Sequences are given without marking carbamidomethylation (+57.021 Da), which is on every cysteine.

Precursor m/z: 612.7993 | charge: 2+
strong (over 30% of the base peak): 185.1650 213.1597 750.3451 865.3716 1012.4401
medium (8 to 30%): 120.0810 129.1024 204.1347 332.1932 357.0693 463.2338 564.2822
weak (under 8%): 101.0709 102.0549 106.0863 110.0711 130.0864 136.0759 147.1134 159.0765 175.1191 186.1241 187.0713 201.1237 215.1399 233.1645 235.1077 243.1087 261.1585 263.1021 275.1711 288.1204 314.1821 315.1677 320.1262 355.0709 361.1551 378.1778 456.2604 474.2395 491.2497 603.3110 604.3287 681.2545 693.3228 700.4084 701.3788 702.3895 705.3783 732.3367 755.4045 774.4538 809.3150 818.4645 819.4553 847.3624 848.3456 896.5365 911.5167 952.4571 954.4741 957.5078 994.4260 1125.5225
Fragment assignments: {"y9": 1012.44, "a2": 185.17, "y8": 865.37, "b2": 213.16, "y7": 750.35, "immonium F": 120.08, "y5": 564.28, "y1-H2O": 129.10, "y3": 332.19, "y2": 204.13, "y4": 463.23, "y3-NH3": 315.17, "y9-H2O": 994.43, "int FD": 263.10, "y10": 1125.52, "y1": 147.11, "y3-H2O": 314.18, "int FD-CO": 235.11, "int IF-CO": 233.16, "y8-NH3": 848.35, "y6": 693.32, "y1-NH3": 130.09, "int TMQ": 361.16, "int IF": 261.16, "y2-H2O": 186.12, "int GET": 288.12, "y8-H2O": 847.36, "immonium Q": 101.07, "int GE-CO": 159.08, "int FDG": 320.13, "immonium E": 102.05, "y7-H2O": 732.34, "int GE": 187.07}
Interpretation: VIFDGETMQGK
How sure: 99%
Modifications: none; Explained intensity: 80%; Bonds covered: 10 of 10; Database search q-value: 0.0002; Protein: histidine kinase (VC_1084, Q9KT21); Location: 39-49; Species: Vibrio cholerae; Precursor neutral mass: 1223.584 Da

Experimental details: Species of origin: Vibrio cholerae O1 biovar El Tor str. N16961. Proteins were subjected to digestion with trypsin. Instrument: Orbitrap Fusion Lumos.